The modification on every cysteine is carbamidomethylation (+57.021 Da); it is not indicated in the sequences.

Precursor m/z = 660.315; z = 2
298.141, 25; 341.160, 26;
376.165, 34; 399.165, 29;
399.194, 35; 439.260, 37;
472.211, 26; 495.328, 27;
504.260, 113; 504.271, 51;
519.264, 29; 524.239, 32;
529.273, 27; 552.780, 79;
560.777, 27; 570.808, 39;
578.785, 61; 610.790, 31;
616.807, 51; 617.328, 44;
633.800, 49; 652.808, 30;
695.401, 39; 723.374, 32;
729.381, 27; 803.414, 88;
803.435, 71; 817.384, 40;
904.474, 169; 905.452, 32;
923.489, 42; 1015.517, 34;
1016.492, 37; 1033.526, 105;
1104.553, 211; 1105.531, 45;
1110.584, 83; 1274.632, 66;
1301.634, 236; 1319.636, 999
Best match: SQAETGEIKGHY
Confidence: 0.90
PTMs: none
Chemical formula: C56H86N16O21
Explained intensity: 59%
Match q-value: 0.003
Observed mass: 1318.615 Da
Peptide ends: one end was not made by the enzyme
Ions assigned:
y3+	376.165
y4+	504.260
y10++	552.780
b11-H2O++	560.777
y11++	616.807
y7+	803.414
y8+	904.474
y9-NH3+	1016.492
y9+	1033.526
y10+	1104.553
p+	1319.636

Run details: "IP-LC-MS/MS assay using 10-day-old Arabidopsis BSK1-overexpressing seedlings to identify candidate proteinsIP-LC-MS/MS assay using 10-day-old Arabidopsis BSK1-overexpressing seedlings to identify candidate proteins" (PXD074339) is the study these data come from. The sample was sourced from Arabidopsis thaliana. Conditions of this sample: material: seedlings; time: 10 days; extract: anti-GFP immunoprecipitation. Protein digestion was performed with trypsin. Fragmentation was carried out by CID, with timsTOF Pro as the instrument.